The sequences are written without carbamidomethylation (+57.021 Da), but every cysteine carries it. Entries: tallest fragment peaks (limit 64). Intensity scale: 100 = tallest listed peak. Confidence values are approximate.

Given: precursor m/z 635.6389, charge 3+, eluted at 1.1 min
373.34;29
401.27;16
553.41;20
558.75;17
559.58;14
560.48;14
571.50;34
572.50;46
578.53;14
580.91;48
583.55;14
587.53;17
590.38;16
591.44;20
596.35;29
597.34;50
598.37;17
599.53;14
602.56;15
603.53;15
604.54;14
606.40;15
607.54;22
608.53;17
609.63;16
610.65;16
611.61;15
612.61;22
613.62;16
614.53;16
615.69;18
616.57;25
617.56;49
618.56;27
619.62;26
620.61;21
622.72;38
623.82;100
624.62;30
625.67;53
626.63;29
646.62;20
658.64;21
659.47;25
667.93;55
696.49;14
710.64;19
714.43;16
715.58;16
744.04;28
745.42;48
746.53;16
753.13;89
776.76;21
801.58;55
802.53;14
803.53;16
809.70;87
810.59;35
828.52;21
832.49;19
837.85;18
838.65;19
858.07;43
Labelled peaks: {"b4": 401.27, "b6": 571.50, "b11^2": 580.91, "y11^2": 596.35, "y12^2": 667.93, "b7": 714.43, "y7": 745.42, "y7+i": 746.53, "y14^2": 753.13, "b8": 828.52, "y8": 832.49}
Putative peptide: ATIDGLE[Methyl]NMNSPEMVAAK
Confidence in the match: possible, 40%
Precursor neutral mass: 1903.895 Da

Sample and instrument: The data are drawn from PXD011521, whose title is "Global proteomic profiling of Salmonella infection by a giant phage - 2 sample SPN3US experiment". Digestion enzyme: trypsin. Spectra were acquired on LTQ Orbitrap Velos. Fragment tolerance: 0.5 m/z.